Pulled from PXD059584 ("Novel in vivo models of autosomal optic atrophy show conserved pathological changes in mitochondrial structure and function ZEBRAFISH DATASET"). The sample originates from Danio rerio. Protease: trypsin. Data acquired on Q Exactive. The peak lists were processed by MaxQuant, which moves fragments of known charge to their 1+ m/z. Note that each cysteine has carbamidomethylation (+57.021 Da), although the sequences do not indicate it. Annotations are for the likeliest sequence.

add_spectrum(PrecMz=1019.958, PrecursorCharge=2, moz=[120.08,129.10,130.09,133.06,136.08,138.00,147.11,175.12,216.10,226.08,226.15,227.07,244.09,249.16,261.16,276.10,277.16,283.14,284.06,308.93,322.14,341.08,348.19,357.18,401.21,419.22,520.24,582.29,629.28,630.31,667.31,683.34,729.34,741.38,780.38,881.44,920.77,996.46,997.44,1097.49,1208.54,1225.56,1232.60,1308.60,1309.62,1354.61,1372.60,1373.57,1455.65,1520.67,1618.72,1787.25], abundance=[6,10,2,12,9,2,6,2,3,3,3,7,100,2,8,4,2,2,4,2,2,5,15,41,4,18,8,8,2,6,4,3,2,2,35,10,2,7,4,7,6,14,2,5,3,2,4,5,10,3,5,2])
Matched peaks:
y1 +K 147.11
y2 +N 261.16
y3 +S 348.19
y4 +A 419.22
y5 +Y 582.29
y6 +T 683.34
y7 +P 780.38
y8 +T 881.44
y9 +D 996.46
y11 +QT 1225.56
y12 +M[Oxidation] 1372.60
b2 +DQ 244.09
b3 +I 357.18
b4 +Y 520.24
b5 +F 667.31
y1-H2O 129.10
y1-NH3 130.09
y4-H2O 401.21
y11-NH3 1208.54
y12-CH4SO 1308.60
y12-H2O 1354.61
b2-H2O 226.08
b2-NH3 227.07
a2 216.10
M[Oxidation]Q internal 276.10
YAS internal 322.14
F immonium 120.08
Y immonium 136.08
Sequence: DQIYFM[Oxidation]QTDTPTYASNK
Assignment confidence: 99%
Modified residues: oxidation on M6; Calculated monoisotopic mass: 2037.8990 Da; Explained intensity: 79%; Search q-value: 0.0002; From protein: Nebulin isoform X1 (neb, A0AC58GGB3); Residues: 297-313; Species: Danio rerio; Precursor neutral mass: 2037.901 Da; Stretches of unproven order: D1-Q2, Q7-T8